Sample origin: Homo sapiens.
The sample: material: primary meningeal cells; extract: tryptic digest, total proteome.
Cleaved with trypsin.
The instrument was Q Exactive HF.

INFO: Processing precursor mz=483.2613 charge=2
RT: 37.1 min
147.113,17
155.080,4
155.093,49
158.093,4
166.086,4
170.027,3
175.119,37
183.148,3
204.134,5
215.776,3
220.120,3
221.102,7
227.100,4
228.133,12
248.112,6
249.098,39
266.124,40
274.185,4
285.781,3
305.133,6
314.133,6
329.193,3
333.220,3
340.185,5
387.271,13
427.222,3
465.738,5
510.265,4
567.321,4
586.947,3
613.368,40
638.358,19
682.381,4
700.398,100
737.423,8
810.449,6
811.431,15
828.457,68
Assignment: HQSPEIVR
Probability: 99%
Alternative assignments: nothing close
Mods: none
Molecular formula: C41H68N14O13
Calculated monoisotopic mass: 964.5090 Da
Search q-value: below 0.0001
Organism: Homo sapiens
Order not fixed by the main ion series: P4-E5
Fragment annotation:
- y1-NH3+, 158.093
- y1+, 175.119
- PE internal, 227.100
- b2-H2O+, 248.112
- b2-NH3+, 249.098
- b2+, 266.124
- y2+, 274.185
- SPE internal, 314.133
- PEI internal, 340.185
- y3+, 387.271
- y5+, 613.368
- y6-H2O+, 682.381
- y6+, 700.398
- y7-H2O+, 810.449
- y7-NH3+, 811.431
- y7+, 828.457